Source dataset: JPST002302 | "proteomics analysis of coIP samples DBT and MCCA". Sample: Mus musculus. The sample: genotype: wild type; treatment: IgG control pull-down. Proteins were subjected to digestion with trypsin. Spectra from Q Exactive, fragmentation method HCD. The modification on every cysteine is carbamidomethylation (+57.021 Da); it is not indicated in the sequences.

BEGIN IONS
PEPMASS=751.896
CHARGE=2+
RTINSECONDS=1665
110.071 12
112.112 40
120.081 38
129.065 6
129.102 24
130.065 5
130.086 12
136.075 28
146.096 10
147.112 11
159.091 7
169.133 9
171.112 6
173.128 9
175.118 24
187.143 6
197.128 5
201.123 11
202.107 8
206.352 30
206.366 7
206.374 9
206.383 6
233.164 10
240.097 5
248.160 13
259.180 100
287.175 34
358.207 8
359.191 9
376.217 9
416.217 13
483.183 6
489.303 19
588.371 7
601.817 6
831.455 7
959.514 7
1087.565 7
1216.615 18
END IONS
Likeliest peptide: [Delta:H(2)C(2)]-FLEQQNQVLETK (85%); something else (15%)
Modified residues: an acetaldehyde adduct on the N-terminus
Calculated mass: 1501.7777 Da
Cleavages seen: 6 of 11
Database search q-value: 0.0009
Source protein: Keratin, type II cytoskeletal 72 (Krt72, Q6IME9)
Measured neutral mass: 1501.777 Da
Order taken from the database: F1-L2, N6-E10
Peak assignments:
120.081 → imm F
129.102 → y1-18
130.086 → y1-17
146.096 → a1
147.112 → y1
248.160 → y2
259.180 → a2
287.175 → b2
359.191 → y3-18
416.217 → b3
831.455 → y7
959.514 → y8
1087.565 → y9
1216.615 → y10